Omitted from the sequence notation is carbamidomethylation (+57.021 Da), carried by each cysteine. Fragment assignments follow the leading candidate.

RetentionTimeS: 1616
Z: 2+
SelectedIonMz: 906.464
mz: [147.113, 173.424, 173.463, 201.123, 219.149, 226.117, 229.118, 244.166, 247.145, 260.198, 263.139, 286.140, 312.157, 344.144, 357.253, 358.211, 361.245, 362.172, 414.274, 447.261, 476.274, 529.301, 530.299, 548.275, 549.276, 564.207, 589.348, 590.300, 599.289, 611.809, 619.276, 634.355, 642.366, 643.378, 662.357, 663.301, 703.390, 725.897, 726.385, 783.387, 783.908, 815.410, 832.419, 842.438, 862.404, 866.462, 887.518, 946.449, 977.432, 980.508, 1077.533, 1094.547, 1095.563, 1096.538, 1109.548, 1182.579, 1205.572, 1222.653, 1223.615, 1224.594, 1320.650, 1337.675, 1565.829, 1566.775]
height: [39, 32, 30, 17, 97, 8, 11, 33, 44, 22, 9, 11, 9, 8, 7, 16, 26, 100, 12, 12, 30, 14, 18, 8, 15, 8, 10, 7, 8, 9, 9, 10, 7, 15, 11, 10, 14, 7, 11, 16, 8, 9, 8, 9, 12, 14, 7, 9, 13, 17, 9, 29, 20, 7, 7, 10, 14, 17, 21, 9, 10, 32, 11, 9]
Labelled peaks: 147.113 y1; 260.198 y2; 361.245 y3; 476.274 y4; 589.348 y5; 703.390 y6; 866.462 y7; 980.508 y8; 1094.547 y9; 1222.653 y10; 1337.675 y11; 783.387 y13(2+); 247.145 b2; 362.172 b3; 832.419 b7; 946.449 b8; 1077.533 y9-NH3; 1320.650 y11-NH3; 1205.572 b10-H2O; 219.149 a2; 201.123 int(DI-CO); 229.118 int(DI); 344.144 int(DID)
Plausible peptides:
1. FVDIDKNNYNIDTIK (very high)
Mods: none
Monoisotopic mass: 1810.9101 Da
Explained intensity: 54%
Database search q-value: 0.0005
Source protein: UDP-4-keto-6-deoxy-N-acetylglucosamine 4-aminotransferase (pseC, D5RFF7)
Location: 98-112
Taxon: Fusobacterium nucleatum

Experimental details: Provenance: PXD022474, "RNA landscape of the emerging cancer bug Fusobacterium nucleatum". Taxonomy: Fusobacterium nucleatum subsp. nucleatum ATCC 23726. Experimental condition: strain: ATCC 23726. Cleavage enzyme: trypsin. Instrument = Orbitrap Fusion; fragmentation = HCD.